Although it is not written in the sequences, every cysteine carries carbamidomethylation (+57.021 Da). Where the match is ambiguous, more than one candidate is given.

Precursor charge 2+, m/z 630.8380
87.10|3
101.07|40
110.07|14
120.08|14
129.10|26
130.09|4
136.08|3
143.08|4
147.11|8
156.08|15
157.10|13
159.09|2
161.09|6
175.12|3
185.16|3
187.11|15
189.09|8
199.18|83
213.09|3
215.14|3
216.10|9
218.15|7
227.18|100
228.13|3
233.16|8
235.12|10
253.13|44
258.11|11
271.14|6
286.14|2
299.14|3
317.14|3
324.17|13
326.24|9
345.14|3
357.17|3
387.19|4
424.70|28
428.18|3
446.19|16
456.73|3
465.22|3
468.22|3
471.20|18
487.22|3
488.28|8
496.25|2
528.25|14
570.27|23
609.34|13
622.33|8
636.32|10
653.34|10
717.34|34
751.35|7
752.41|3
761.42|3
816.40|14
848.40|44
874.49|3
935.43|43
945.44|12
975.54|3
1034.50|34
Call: LLVSPDTSDSVK (0.99)
Mods: none
Taxon: Nematostella vectensis
Assigned peaks: [(129.10, "y_1-H2O"), (130.09, "y_1-NH3"), (147.11, "y_1"), (161.09, "int(TS-CO)"), (187.11, "int(VS)"), (189.09, "int(TS)"), (199.18, "a_2"), (213.09, "int(PD)"), (227.18, "b_2"), (326.24, "b_3"), (424.70, "y_8²⁺"), (468.22, "y_9²⁺"), (622.33, "precursor-NH3²⁺"), (636.32, "y_6"), (751.35, "y_7"), (848.40, "y_8"), (935.43, "y_9"), (1034.50, "y_10")]

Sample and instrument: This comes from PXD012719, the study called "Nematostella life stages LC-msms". Organism(s): Nematostella vectensis. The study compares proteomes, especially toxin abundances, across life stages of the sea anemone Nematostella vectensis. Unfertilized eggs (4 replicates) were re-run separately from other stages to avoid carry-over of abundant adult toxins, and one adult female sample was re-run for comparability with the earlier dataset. The digesting enzyme was trypsin. Mass spectrometer: Q Exactive. Fragmentation method: HCD.